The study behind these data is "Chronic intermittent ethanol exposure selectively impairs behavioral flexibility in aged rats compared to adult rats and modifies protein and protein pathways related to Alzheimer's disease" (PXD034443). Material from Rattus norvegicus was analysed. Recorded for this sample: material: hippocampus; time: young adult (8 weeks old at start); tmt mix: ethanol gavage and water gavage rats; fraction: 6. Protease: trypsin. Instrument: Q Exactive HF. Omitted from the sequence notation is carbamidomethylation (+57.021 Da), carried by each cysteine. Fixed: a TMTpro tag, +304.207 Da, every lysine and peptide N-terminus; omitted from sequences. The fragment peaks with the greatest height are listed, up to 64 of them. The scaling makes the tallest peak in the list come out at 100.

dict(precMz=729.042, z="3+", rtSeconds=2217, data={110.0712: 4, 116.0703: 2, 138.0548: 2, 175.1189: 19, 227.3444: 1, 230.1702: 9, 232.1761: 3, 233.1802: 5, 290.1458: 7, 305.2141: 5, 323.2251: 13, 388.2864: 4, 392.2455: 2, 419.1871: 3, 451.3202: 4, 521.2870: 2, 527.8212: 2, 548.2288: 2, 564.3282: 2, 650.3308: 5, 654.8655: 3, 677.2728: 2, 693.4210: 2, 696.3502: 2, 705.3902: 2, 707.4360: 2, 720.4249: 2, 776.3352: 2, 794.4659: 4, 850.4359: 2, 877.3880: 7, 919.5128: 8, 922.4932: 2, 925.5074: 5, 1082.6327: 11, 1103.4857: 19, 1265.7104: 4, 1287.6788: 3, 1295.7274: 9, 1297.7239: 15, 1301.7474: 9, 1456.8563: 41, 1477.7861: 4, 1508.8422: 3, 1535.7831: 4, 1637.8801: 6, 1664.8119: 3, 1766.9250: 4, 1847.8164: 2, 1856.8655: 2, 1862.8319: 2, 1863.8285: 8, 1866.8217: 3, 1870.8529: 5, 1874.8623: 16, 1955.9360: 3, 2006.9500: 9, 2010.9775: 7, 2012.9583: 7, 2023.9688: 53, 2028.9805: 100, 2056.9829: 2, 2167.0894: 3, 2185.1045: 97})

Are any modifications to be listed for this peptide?
None.

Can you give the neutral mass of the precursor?
2184.104 Da, i.e. (m/z − 1.00728) × 3.

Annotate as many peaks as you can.
175.1189 [y1 +R]; 290.1458 [y2 +D]; 419.1871 [y3 +E]; 548.2288 [y4 +E]; 677.2728 [y5 +E]; 776.3352 [y6 +V]; 877.3880 [y7 +T]; 1103.4857 [y9 +PE]; 1535.7831 [y10 +K]; 1664.8119 [y11 +E]; 392.2455 [b1 +S]; 521.2870 [b2 +E]; 650.3308 [b3 +E]; 1082.6327 [b4 +K]; 654.8655 [b6++ +PE]; 705.3902 [b7++ +T]; 1508.8422 [b8 +V]; 1637.8801 [b9 +E]; 1766.9250 [b10 +E]; 2010.9775 [b12 +ED]; 2185.1045 [precursor]; 305.2141 [intact tag]

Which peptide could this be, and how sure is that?
SEEKPETVEEEDR (99%)

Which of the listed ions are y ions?
y1, y2, y3, y4, y5, y6, y7, y9, y10 and y11.

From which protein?
Caytaxin (Atcay, Q1M168), residues 347 to 359.

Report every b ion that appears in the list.
b1, b2, b3, b4, b6, b7, b8, b9, b10 and b12.